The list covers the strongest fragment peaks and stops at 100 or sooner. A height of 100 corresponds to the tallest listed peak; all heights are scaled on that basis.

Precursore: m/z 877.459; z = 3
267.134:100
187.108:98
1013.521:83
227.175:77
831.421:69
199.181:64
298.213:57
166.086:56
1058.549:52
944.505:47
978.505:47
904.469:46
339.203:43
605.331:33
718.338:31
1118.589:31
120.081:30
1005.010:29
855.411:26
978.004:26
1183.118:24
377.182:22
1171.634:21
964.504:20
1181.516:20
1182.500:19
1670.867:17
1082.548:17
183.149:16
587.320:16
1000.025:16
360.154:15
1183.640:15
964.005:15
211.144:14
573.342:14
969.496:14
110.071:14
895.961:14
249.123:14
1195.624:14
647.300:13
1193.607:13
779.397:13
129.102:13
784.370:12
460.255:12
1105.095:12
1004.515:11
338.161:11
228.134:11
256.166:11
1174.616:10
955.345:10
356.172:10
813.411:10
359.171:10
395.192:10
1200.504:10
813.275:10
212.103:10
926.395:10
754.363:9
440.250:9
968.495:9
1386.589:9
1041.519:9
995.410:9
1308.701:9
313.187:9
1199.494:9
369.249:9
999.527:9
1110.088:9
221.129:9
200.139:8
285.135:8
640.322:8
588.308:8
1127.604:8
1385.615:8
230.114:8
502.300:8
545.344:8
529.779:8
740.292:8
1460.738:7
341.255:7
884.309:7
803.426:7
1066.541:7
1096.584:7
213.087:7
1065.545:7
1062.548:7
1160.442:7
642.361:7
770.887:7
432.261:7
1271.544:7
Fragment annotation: 166.086: y_1 +F, 267.134: y_2 +T, 395.192: y_3 +Q, 605.331: y_5 +PL, 647.300: b_6, 718.338: b_7 +A, 831.421: b_8 +L, 944.505: b_9 +L, 1058.549: b_10 +N, 529.779: b_10^2+, 1171.634: b_11 +I, 779.397: b_15^2+, 1670.867: b_16 +I, 904.469: b_17^2+ +H, 978.004: b_18^2+ +F, 1013.521: b_19^2+ +A, 1118.589: b_21^2+ +PL, 249.123: y_2-H2O, 377.182: y_3-H2O, 587.320: y_5-H2O, 588.308: y_5-NH3, 813.411: b_8-H2O, 1041.519: b_10-NH3, 770.887: b_15-NH3^2+, 895.961: b_17-NH3^2+, 969.496: b_18-NH3^2+, 1004.515: b_19-H2O^2+, 1005.010: b_19-NH3^2+, 803.426: a_8, 183.149: internal PL-CO, 199.181: internal LL-CO, 200.139: internal LN-CO, 211.144: internal PL, 212.103: internal QT-H2O, 227.175: internal LL, 228.134: internal LN, 230.114: internal QT, 285.135: internal HF, 298.213: internal ALL, 339.203: internal PLQ, 356.172: internal HFA, 440.250: internal PLQT, 110.071: imm(H), 120.081: imm(F), 978.505: b_18^2+ 13C
Peptide matches:
* KSSQSEALLNITNNGIHFAPLQTF, high
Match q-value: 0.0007; Protein match: Short/branched chain specific acyl-CoA dehydrogenase, mitochondrial (ACADSB, P45954); Protein's organism: Homo sapiens; Observed mass: 2629.355 Da

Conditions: The origin of the sample is Homo sapiens. Sample details: extract: HLA-I bound peptides (immunoprecipitation). The analysis was done without digesting the sample with a protease. The fragmentation method was HCD, and the measurements were made on Orbitrap Fusion Lumos.